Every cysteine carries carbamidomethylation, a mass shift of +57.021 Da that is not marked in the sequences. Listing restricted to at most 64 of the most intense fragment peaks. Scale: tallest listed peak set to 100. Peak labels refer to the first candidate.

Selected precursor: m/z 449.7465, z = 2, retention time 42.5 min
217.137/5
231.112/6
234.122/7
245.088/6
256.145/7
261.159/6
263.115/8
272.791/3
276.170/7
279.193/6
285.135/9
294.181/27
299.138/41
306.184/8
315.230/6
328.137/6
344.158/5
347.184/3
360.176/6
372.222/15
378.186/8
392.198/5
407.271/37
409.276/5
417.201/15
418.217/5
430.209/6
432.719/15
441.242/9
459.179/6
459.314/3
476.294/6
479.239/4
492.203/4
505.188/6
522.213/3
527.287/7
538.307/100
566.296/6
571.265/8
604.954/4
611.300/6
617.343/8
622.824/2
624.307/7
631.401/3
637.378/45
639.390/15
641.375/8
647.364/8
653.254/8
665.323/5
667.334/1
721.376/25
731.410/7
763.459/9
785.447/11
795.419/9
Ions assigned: 538.307 [y4] | 637.378 [y5] | 407.271 [y3] | 294.181 [y2] | 378.186 [internal-FVM] | 276.170 [y2-H2O] | 234.122 [a2] | 245.088 [b2-NH3] | 344.158 [b3-NH3] | 392.198 [internal-MIF]
Interpretation: NFVMIFK, 95%
Modifications: none
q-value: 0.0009

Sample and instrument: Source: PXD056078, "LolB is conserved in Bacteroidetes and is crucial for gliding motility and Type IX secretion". This one is from Flavobacterium johnsoniae. Cleavage enzyme: trypsin. Data acquired on timsTOF Pro.